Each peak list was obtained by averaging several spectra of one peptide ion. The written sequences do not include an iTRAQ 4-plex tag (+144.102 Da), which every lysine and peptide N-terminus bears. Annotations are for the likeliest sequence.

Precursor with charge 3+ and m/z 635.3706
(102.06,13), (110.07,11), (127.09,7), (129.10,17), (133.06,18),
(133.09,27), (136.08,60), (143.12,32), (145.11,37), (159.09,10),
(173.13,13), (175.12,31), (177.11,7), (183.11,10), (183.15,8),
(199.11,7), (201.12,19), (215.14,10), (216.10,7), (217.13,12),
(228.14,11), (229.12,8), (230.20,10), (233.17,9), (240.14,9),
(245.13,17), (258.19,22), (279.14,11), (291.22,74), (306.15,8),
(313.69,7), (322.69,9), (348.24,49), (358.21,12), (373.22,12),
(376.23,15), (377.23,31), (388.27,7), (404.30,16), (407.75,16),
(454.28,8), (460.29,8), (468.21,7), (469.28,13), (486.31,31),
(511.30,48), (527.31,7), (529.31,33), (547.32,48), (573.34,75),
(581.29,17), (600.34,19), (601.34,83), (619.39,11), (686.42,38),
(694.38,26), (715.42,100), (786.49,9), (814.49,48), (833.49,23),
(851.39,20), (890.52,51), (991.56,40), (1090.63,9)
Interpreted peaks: y1 +R = 175.12, y4 +PTL = 486.31, y5 +S = 573.34, y6 +L = 686.42, y7 +F = 833.49, y8 +G = 890.52, y9 +T = 991.56, y10 +V = 1090.63, b1 +L = 258.19, b3 +TT = 460.29, b4 +S = 547.32, b6 +PA = 715.42, b7 +V = 814.49, y4-NH3 = 469.28, b4-H2O = 529.31, a1 = 230.20, a7 = 786.49, int(TGF) = 306.15, intact tag = 145.11
Match: LTTSPAVVTGFLSPTLR (almost certain, 99%)
Mods: only the fixed ones
Elemental formula: C84[13C]3H146N21[15N]O25
Theoretical neutral mass: 1903.0900 Da
Bonds covered: 12 of 16
Residues whose order the peaks leave open: P5-A6, P14-L16

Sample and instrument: The sample is from Plasmodium falciparum. The spectra were recorded with HCD fragmentation.